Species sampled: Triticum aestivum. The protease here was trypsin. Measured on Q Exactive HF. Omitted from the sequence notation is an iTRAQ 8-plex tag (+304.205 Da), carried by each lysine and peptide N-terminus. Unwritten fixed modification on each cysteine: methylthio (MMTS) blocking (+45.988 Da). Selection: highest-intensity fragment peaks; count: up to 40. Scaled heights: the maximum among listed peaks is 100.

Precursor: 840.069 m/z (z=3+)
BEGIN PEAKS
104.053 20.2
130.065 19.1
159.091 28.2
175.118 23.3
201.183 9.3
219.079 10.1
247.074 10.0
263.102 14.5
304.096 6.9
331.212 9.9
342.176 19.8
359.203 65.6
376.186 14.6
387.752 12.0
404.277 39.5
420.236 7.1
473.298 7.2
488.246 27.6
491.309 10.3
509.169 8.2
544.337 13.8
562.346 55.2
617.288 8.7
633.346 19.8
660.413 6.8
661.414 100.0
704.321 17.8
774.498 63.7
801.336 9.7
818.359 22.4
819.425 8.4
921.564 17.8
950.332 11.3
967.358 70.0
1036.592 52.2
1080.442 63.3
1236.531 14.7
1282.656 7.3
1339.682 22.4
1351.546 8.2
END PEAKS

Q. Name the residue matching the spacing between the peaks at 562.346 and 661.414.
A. Peak-to-peak difference 99.068; matches valine (V), residue mass 99.068.

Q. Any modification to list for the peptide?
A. No reportable modification.

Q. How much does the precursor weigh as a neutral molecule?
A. Multiplying (m/z − 1.00728) by 3 gives a neutral mass of 2517.185 Da.

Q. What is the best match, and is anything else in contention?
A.
  VSAVLFDMDGVLCNSEEPSR (confident, 99%)

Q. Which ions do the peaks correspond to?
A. 104.053 = immonium M, 175.118 = y1, 219.079 = internal DM-CO, 247.074 = internal DM, 263.102 = internal FD, 304.096 = internal MDG, 342.176 = y3-NH3, 359.203 = y3, 376.186 = internal LFD, 404.277 = b1, 473.298 = b2-H2O, 488.246 = y4, 491.309 = b2, 509.169 = internal FDMD, 544.337 = b3-H2O, 562.346 = b3, 617.288 = y5, 661.414 = b4, 704.321 = y6, 774.498 = b5, 801.336 = y7-NH3, 818.359 = y7, 921.564 = b6, 950.332 = y8-NH3, 967.358 = y8, 1036.592 = b7, 1080.442 = y9, 1236.531 = y11, 1282.656 = b9, 1339.682 = b10, 1351.546 = y12

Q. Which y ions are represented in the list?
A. y1, y3, y4, y5, y6, y7, y8, y9, y11 and y12.

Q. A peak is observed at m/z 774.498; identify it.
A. m/z 774.498 is identified as b5, representing the first 5 residues (VSAVL), charge 1+.